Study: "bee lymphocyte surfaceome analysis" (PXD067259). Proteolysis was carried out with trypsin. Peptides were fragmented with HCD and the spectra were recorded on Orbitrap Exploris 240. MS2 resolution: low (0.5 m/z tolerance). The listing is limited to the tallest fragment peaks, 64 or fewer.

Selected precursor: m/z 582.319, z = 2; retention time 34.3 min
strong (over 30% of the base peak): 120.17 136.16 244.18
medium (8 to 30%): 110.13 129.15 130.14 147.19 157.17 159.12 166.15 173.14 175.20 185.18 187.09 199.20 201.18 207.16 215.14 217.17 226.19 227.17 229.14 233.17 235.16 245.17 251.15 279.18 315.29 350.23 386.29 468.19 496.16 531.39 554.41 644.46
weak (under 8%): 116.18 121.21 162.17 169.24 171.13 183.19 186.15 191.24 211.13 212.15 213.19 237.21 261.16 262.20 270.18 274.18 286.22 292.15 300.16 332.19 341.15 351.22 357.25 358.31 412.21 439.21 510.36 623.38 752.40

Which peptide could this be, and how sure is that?
FSDAVLSSLPK (prob. 0.99)

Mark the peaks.
y1-H2O	129.15
y1	147.19
a2	207.16
b2-H2O	217.17
y2-H2O	226.19
b2	235.16
y2	244.18
b3-H2O	332.19
b3	350.23
y3	357.25
y5	531.39
y6	644.46

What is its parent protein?
Protein DIS3 homolog (413944, A0A7M7TFJ3), residues 436 to 446.

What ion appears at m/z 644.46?
Peak m/z 644.46 -> y6: the last 6 residues (LSSLPK), charge 1+.

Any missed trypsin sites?
It has none.

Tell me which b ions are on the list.
b2 and b3.